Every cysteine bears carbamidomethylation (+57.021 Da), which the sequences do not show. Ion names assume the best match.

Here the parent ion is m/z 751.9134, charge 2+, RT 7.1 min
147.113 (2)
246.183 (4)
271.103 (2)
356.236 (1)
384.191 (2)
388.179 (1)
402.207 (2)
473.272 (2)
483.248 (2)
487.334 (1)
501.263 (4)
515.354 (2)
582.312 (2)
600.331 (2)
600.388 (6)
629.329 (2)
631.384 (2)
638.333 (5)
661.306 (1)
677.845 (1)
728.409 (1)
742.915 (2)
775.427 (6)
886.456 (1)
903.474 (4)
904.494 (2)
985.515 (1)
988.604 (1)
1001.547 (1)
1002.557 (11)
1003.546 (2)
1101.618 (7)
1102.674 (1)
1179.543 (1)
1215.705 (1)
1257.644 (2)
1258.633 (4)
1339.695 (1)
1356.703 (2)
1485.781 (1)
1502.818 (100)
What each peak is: 147.113: y1 +K | 246.183: y2 +V | 631.384: y5 +KQE | 775.427: y7 +GS | 903.474: y8 +Q | 1002.557: y9 +V | 1101.618: y10 +V | 501.263: b6 | 600.331: b7 +V | 1257.644: b13 | 629.329: b13^2 | 1356.703: b14 +V | 886.456: y8-17 | 985.515: y9-17 | 271.103: b4-18 | 384.191: b5-18 | 483.248: b6-18 | 1339.695: b14-17 | 473.272: a6 | 742.915: precursor-18^2 | 1502.818: precursor
Interpretation: GSGSIVVQGSKQEVK [0.99]
Formula: C63H111N19O23
Calculated mass: 1501.8100 Da
Precursor mass error: +1.5 ppm
Residues whose order the peaks leave open: G1-I5, G9-S10, K11-E13

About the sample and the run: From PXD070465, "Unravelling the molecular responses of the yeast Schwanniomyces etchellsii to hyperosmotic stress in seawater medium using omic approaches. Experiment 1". Sample conditions: organism: Schwanniomyces etchellsii; strain: CECT 11406; material: yeast cells. Digestion protease: trypsin. The experiment used TripleTOF 6600+ as its mass spectrometer.